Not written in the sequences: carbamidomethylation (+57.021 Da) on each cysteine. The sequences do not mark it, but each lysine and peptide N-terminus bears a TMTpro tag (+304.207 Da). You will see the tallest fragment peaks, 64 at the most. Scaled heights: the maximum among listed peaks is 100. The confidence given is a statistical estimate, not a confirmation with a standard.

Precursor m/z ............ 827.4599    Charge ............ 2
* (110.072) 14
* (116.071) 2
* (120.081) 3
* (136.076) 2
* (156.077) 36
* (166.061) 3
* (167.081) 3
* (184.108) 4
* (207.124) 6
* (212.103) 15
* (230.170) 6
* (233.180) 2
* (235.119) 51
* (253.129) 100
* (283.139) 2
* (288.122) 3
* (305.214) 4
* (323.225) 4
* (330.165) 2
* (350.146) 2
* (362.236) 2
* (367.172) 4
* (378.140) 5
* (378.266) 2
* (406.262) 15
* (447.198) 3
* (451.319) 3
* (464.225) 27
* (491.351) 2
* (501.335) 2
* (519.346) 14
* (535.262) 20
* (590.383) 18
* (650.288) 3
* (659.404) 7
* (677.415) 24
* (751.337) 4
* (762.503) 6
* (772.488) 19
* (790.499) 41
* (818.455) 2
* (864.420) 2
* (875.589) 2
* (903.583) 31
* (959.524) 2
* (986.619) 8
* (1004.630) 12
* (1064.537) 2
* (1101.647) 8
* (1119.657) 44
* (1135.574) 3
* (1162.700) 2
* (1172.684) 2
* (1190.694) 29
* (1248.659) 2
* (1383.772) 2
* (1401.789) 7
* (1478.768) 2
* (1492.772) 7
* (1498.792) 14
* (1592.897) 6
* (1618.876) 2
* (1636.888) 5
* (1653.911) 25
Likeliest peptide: TIASLLTDAPNPH, almost certain
Mods: only the fixed ones
Precursor mass error: -0.3 ppm
Intensity explained: 89%
Bond coverage: 12 of 12
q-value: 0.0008
Protein: Synaptopodin 2-like protein (SYNPO2L, A0A9F2WL63)
Position in protein: 239-251
Taxon: Python bivittatus
Measured neutral mass: 1652.905 Da
Termini: one end was not made by the enzyme
Fragment ions: {"y2": 253.129, "y2-H2O": 235.119, "b8": 1119.657, "b5": 790.499, "y1": 156.077, "b6": 903.583, "b9": 1190.694, "y4": 464.225, "parent": 1653.911, "b4": 677.415, "y5": 535.262, "b5-H2O": 772.488, "b3": 590.383, "b1": 406.262, "int(PN)": 212.103, "b2": 519.346, "immonium H": 110.072, "b7": 1004.630, "b8-H2O": 1101.647, "b7-H2O": 986.619, "b4-H2O": 659.404, "b11": 1401.789, "a5": 762.503, "cleaved tag": 305.214, "y3": 367.172, "int(PN-CO)": 184.108, "y7": 751.337, "y4-NH3": 447.198, "y6": 650.288, "y11": 1135.574, "y3-NH3": 350.146, "b9-H2O": 1172.684, "a2": 491.351, "b2-H2O": 501.335, "y8": 864.420, "y10": 1064.537, "a9": 1162.700, "a6": 875.589, "parent-H2O++": 818.455, "a1": 378.266, "b11-H2O": 1383.772, "int(APN)": 283.139, "y12": 1248.659, "int(LTD)": 330.165}

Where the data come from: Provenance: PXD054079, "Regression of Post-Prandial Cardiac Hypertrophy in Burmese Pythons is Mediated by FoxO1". Origin (species): Python bivittatus. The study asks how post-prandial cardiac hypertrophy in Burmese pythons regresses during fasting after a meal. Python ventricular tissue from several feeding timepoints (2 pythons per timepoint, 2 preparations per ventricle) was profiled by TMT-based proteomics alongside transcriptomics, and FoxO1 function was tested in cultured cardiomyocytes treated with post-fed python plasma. Sample details: material: heart ventricle tissue; mixed: pooled feeding timepoints (TMT multiplex). Enzymatic digestion was performed using trypsin. The mass spectrometer was Q Exactive HF-X. Peaks come from MaxQuant's processed lists, in which most multiply charged fragments are given as 1+.